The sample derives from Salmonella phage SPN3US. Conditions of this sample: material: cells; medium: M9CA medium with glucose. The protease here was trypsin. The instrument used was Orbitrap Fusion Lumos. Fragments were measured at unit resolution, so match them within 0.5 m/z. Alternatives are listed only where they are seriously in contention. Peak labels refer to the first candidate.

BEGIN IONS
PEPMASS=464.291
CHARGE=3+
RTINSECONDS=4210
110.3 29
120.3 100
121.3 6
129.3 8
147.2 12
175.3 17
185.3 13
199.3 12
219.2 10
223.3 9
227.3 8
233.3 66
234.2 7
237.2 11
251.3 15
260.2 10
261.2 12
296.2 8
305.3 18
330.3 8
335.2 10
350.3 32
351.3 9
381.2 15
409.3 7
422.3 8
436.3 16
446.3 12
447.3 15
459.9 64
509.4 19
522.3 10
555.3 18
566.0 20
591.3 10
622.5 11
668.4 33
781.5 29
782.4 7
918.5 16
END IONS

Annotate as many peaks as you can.
y1 +K = 147.2, y2 +I = 260.2, y3²⁺ +H = 199.3, y5 +GT = 555.3, y6 +L = 668.4, y7 +L = 781.5, y8 +H = 918.5, y8²⁺ = 459.9, y9²⁺ +V = 509.4, y10²⁺ +I = 566.0, y11²⁺ +I = 622.5, b4²⁺ = 237.2, b8²⁺ = 447.3, a2 = 233.3, b2 or y7³⁺ = 261.2, y7 isotope = 782.4

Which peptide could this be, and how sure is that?
FIIVHLLGTHIK (secure)

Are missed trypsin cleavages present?
Zero.